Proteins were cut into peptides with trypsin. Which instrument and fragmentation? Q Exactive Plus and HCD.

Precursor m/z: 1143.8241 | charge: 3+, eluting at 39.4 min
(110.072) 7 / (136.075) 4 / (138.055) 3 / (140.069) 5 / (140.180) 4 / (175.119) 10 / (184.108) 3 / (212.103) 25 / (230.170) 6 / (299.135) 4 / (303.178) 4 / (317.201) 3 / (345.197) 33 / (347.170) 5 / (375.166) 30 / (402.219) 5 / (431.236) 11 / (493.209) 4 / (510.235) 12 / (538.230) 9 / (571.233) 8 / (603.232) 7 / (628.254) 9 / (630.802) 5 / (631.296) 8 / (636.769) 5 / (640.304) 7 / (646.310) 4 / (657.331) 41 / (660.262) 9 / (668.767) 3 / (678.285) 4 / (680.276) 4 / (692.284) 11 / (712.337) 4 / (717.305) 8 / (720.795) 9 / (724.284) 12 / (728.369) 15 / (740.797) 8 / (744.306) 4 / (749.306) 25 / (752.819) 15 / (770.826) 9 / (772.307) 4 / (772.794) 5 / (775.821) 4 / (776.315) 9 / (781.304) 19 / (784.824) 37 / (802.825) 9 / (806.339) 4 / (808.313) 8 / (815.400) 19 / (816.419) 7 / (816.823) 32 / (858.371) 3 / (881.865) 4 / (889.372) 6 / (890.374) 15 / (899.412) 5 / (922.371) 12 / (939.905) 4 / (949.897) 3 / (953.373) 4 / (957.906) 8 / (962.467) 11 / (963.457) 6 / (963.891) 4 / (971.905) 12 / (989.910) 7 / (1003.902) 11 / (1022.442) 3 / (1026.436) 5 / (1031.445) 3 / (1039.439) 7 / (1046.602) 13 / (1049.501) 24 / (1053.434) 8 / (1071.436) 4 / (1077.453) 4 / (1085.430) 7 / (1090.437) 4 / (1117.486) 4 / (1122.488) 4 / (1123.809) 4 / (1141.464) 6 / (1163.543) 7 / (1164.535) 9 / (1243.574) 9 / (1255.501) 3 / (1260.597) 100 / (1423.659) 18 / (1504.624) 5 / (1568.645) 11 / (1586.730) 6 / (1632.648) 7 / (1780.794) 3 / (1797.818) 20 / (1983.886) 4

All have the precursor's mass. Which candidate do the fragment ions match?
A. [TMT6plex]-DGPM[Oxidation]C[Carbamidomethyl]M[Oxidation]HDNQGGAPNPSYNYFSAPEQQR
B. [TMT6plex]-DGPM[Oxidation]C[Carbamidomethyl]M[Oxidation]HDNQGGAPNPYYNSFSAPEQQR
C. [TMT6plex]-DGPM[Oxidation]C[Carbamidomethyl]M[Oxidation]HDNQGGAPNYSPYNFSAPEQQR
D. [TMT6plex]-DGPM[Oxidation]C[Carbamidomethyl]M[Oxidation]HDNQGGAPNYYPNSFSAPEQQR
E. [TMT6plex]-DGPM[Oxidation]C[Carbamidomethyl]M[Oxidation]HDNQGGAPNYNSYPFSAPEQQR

Choice D, [TMT6plex]-DGPM[Oxidation]C[Carbamidomethyl]M[Oxidation]HDNQGGAPNYYPNSFSAPEQQR.

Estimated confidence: 99%
Assigned peaks: 1260.597 -> y_11 | 657.331 -> y_5 | 345.197 -> b_1 | 816.823 -> b_13++ | 375.166 -> int. PNY | 212.103 -> int. PN | 1049.501 -> y_9 | 1797.818 -> y_15 | 815.400 -> y_7 | 781.304 -> b_12++ | 1423.659 -> y_12 | 728.369 -> y_6 | 724.284 -> b_10++ | 922.371 -> b_15++ | 962.467 -> y_8 | 1003.902 -> b_16++ | 1568.645 -> b_13-CH4SO | 431.236 -> y_3 | 175.119 -> y_1 | 1243.574 -> y_11-NH3 | 538.230 -> int. PNYY | 808.313 -> b_13-NH3++ | 640.304 -> y_5-NH3 | 603.232 -> b_8++ | 1163.543 -> y_10 | 1632.648 -> b_13 | 1085.430 -> b_17++ | 110.072 -> imm H | 1586.730 -> y_13 | 230.170 -> whole tag | 1141.464 -> b_8-CH4SO | 889.372 -> b_6-CH4SO | 630.802 -> y_11++ | 899.412 -> y_15++ | 772.794 -> b_12-NH3++ | 402.219 -> b_2 | 1026.436 -> b_7-CH4SO | 1122.488 -> precursor-CH4SO+++ | 303.178 -> y_2 | 806.339 -> b_5 | 646.310 -> b_4 | 712.337 -> y_12++ | 1090.437 -> b_7 | 299.135 -> int. PNS | 136.075 -> imm Y | 953.373 -> b_6 | 317.201 -> a_1 | 1780.794 -> y_15-NH3 | 1255.501 -> b_9-CH4SO | 184.108 -> int. PN-CO